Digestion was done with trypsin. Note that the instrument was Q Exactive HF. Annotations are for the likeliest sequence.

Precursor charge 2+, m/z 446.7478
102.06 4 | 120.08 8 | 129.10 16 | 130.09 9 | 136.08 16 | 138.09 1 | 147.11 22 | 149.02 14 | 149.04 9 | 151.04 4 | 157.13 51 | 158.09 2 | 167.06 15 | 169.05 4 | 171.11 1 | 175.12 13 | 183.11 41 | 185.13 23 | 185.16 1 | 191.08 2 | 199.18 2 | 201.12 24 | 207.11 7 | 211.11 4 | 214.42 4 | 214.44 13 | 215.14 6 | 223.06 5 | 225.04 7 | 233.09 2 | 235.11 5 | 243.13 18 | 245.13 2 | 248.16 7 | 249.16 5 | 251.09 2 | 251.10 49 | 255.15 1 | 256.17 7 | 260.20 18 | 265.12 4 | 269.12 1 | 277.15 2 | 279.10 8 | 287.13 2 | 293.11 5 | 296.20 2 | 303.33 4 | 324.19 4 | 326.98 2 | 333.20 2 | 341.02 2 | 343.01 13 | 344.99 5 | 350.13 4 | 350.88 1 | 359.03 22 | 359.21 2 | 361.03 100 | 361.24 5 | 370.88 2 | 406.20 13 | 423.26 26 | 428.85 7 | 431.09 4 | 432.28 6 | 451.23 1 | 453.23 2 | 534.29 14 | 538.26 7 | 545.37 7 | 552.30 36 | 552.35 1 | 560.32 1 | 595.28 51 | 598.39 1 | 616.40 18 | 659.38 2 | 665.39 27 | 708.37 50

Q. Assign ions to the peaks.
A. 102.06 (imm. E); 120.08 (imm. F); 157.13 (a2); 158.09 (y1-NH3); 175.12 (y1); 185.13 (b2); 287.13 (y2-NH3); 451.23 (y3); 538.26 (y4); 595.28 (y5); 708.37 (y6)

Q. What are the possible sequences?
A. AIIGSFER [highly likely]

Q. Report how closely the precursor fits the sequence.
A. Expected m/z 446.7480; deviation -0.4 ppm.

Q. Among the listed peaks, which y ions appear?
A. y1, y3, y4, y5 and y6.

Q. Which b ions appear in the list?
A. b2.